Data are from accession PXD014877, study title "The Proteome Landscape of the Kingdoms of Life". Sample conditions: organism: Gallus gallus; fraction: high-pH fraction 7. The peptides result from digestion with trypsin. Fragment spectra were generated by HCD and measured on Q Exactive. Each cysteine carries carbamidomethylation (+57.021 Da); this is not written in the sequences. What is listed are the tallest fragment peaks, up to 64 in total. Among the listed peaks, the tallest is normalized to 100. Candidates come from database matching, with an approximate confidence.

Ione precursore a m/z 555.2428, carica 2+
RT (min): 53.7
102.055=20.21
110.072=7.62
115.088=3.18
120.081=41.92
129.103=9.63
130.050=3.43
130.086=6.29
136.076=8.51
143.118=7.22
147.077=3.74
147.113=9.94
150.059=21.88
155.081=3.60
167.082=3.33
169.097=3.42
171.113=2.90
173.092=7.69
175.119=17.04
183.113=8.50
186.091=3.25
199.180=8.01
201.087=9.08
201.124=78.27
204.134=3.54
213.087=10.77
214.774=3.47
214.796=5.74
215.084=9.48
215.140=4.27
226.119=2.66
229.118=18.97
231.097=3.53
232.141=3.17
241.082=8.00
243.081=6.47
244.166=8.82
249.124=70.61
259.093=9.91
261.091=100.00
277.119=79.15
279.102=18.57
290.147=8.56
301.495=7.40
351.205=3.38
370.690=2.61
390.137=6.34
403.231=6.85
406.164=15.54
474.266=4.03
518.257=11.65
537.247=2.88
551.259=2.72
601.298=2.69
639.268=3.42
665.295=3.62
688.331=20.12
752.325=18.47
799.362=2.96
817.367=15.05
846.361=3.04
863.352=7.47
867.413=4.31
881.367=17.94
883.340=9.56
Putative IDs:
1. DLESM(ox)DIDR (prob. 99%)
Mods: oxidation on M5 | Cleavages seen: 7 of 8 | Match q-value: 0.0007 | Neutral mass: 1108.471 Da | Order not shown by the fragments: D1-L2
Peak assignments:
ion	m/z
Imm-E	102.055
y1+	175.119
a2+	201.124
b2+	229.118
y2+	290.147
y3+	403.231
y4+	518.257
y5-CH4SO+	601.298
y5+	665.295
y6-CH4SO+	688.331
y6+	752.325
y7-CH4SO+	817.367
y7-H2O+	863.352
y7+	881.367